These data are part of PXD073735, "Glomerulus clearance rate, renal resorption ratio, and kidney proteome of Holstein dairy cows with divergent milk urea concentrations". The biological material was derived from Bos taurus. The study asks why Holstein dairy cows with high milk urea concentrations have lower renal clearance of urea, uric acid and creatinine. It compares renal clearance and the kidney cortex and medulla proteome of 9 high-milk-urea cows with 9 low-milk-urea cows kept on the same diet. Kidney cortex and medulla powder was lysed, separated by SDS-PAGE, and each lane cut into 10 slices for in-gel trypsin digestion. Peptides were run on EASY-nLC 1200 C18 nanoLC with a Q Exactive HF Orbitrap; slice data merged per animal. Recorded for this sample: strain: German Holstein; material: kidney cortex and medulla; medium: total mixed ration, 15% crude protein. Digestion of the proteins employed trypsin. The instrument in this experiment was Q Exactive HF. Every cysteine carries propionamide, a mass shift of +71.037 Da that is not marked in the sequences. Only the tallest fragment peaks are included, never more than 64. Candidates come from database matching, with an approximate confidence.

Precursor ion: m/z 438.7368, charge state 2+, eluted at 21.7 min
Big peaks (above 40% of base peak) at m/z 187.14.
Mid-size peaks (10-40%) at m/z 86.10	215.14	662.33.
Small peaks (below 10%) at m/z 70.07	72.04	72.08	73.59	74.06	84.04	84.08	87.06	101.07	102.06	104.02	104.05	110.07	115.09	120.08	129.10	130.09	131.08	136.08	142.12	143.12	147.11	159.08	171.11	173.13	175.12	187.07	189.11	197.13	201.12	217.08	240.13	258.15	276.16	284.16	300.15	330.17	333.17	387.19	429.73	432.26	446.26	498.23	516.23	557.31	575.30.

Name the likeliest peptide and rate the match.
TISELGEK
Conf.: near certain

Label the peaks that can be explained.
{"a1": 74.06, "E-H2O immonium": 84.04, "K-NH3 immonium": 84.08, "L/I immonium": 86.10, "E immonium": 102.06, "y1-H2O": 129.10, "y1-NH3": 130.09, "int(LG-CO)": 143.12, "y1": 147.11, "int(GE-CO)": 159.08, "int(LG)": 171.11, "int(IS-CO)": 173.13, "int(GE)": 187.07, "a2": 187.14, "b2-H2O": 197.13, "int(IS)": 201.12, "b2": 215.14, "int(SE)": 217.08, "y2-H2O": 258.15, "y2": 276.16, "b3-H2O": 284.16, "int(ELG)": 300.15, "int(ISE)": 330.17, "y3": 333.17, "int(SELG)": 387.19, "p-H2O²⁺": 429.73, "y4": 446.26, "y5": 575.30, "y6": 662.33}

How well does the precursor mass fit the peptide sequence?
Expected m/z 438.7373; deviation -1.1 ppm.

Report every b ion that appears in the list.
b2.